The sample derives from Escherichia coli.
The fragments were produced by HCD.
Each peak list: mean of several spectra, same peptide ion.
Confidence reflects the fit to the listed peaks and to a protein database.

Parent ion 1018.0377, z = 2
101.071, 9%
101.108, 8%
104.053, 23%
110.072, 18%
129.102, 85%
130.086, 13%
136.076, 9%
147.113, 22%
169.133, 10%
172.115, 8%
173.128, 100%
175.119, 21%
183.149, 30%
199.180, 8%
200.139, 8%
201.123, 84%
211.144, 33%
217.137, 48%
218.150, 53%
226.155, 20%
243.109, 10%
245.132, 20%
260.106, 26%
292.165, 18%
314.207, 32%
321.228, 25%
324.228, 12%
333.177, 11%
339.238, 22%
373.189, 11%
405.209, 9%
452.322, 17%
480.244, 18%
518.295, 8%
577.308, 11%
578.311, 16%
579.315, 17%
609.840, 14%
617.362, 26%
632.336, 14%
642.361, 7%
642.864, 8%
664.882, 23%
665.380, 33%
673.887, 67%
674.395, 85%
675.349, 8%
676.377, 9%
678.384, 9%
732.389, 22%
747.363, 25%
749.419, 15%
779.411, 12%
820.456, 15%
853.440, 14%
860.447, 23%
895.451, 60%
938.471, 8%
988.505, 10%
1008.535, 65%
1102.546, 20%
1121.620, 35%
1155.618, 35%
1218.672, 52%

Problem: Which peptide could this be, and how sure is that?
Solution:
1) SLIM[Oxidation]QYKPTHAAVVFDAK	confident

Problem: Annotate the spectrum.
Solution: y1 at 147.11, y2 at 218.15, y3 at 333.18, y4 at 480.24, y5 at 579.32, y6 at 678.38, y7 at 749.42, y8 at 820.46, y11 at 1155.62, y11^2 at 578.31, y12^2 at 642.36, b2 at 201.12, b3 at 314.21, y1-H2O at 129.10, y1-NH3 at 130.09, y2-H2O at 200.14, y7-NH3 at 732.39, y14-NH3^2 at 779.41, a2 at 173.13, PTHAAV internal at 577.31, imm(Q) at 101.07, imm(K) at 101.11, imm(M) at 104.05, imm(H) at 110.07, imm(Y) at 136.08, y12^2 isotope at 642.86

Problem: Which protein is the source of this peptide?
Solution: DNA polymerase I (polA, P00582), residues 48 to 65.